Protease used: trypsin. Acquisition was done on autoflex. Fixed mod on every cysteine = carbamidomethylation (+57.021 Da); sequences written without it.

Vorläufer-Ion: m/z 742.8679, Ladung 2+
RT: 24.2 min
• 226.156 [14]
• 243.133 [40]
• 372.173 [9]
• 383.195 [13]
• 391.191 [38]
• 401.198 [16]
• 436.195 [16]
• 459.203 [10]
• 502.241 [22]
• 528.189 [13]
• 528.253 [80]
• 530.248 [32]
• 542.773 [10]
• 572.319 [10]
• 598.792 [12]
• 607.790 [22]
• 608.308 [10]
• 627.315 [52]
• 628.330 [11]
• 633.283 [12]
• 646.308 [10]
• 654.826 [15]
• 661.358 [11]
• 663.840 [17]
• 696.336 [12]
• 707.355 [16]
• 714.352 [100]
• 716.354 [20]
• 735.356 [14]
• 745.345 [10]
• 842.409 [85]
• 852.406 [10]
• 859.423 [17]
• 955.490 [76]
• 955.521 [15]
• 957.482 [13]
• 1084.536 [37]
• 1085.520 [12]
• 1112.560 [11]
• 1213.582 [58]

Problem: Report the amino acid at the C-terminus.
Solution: Arginine, i.e. R.

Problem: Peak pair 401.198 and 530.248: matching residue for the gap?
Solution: The observed gap, 129.050, agrees with the residue mass of glutamate (E), 129.043.

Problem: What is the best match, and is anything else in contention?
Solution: ASLEELQSVHSER
ID confidence: 99%
Lower-ranked matches: none close

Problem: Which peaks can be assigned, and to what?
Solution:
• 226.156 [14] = ?
• 243.133 [40] = LE internal
• 372.173 [9] = LEE internal
• 383.195 [13] = b4-H2O
• 391.191 [38] = y3
• 401.198 [16] = b4
• 436.195 [16] = ?
• 459.203 [10] = ?
• 502.241 [22] = ?
• 528.189 [13] = ?
• 528.253 [80] = y4
• 530.248 [32] = b5
• 542.773 [10] = y9 2+
• 572.319 [10] = ?
• 598.792 [12] = y10-NH3 2+
• 607.790 [22] = ?
• 608.308 [10] = ?
• 627.315 [52] = y5
• 628.330 [11] = ?
• 633.283 [12] = ?
• 646.308 [10] = ?
• 654.826 [15] = y11-H2O 2+
• 661.358 [11] = ?
• 663.840 [17] = y11 2+
• 696.336 [12] = y6-H2O
• 707.355 [16] = y12 2+
• 714.352 [100] = y6
• 716.354 [20] = ?
• 735.356 [14] = ?
• 745.345 [10] = ?
• 842.409 [85] = y7
• 852.406 [10] = ?
• 859.423 [17] = ?
• 955.490 [76] = y8
• 955.521 [15] = ?
• 957.482 [13] = b9
• 1084.536 [37] = y9
• 1085.520 [12] = ?
• 1112.560 [11] = ?
• 1213.582 [58] = y10